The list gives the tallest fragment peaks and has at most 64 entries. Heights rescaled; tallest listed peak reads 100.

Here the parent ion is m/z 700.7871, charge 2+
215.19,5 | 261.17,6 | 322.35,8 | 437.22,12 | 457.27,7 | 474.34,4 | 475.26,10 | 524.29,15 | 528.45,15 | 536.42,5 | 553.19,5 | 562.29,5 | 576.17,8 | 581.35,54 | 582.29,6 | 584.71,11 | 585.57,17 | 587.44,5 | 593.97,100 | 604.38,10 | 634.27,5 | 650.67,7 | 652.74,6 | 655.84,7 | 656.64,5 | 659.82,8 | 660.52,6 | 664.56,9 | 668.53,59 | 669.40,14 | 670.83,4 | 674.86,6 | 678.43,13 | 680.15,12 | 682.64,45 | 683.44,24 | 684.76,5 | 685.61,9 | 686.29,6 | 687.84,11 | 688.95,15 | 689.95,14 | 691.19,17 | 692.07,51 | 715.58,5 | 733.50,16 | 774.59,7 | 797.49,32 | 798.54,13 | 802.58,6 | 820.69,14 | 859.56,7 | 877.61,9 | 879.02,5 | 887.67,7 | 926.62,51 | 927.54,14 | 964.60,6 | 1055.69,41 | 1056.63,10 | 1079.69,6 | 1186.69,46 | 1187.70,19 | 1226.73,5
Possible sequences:
- TLMEEESGSDM(+15.99)R (prob. 99%)
Modifications: oxidation on M11
Elemental formula: C53H89N15O25S2
Bonds covered: 10 of 11
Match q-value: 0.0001
Stretches of unproven order: T1-L2
Fragment annotation:
593.97  y10^2
668.53  y6
581.35  y5
926.62  y8
692.07  precursor-H2O^2
1186.69  y10
1055.69  y9
797.49  y7
1187.70  y10 M+1
733.50  b6
528.45  y9^2
524.29  y4
820.69  b7
927.54  y8 M+1
669.40  y6 M+1
798.54  y7 M+1
437.22  y3
604.38  b5
1056.63  y9 M+1
475.26  b4
877.61  b8
322.35  y2
859.56  b8-H2O
457.27  b4-H2O
964.60  b9
582.29  y5 M+1
802.58  b7-H2O
1079.69  b10
1226.73  b11
715.58  b6-H2O
215.19  b2

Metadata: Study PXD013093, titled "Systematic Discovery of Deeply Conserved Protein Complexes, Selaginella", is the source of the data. The sample analysed here came from Selaginella moellendorffii. The protein sample was treated with trypsin for digestion. The data come from Orbitrap Fusion Lumos. The fragment scans are low resolution (about ±0.5 m/z).